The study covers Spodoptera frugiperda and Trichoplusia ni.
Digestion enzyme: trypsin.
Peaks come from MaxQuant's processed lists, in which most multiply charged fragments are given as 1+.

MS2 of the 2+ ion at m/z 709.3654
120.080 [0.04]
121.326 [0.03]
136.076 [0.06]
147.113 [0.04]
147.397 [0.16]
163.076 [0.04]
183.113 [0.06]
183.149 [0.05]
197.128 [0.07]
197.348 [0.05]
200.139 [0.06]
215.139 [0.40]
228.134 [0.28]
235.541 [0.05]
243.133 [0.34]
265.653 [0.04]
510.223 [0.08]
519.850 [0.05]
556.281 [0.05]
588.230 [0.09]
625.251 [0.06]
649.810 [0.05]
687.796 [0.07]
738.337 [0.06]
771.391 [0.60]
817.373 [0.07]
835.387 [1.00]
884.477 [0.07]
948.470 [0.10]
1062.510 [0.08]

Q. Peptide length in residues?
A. Residues: 12.

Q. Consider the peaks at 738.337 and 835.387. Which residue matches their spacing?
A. The gap amounts to 97.050; the matching residue is proline (P) at residue mass 97.053.

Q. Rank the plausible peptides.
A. ELLNLPLDM(ox)DTK
Est. probability: 99%
Not ruled out: n/a

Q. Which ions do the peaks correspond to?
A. y1 (147.113), LN-28 internal (200.139), a2 (215.139), LN internal (228.134), b2 (243.133), y4 (510.223), PLDM(ox)D internal (588.230), y5 (625.251), y6 (738.337), y7-64 (771.391), y7-18 (817.373), y7 (835.387), y8-64 (884.477), y8 (948.470), y9 (1062.510)

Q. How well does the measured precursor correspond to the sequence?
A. -0.6 ppm, based on a calculated m/z of 709.3658.

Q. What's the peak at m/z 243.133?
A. That's b2 at m/z 243.133, in other words the first 2 residues (EL), charge 1+.

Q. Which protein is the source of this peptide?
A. LOW QUALITY PROTEIN: baculoviral IAP repeat-containing protein 6-like (LOC113492500, A0A7E5VBV7, Trichoplusia ni), residues 1430 to 1441.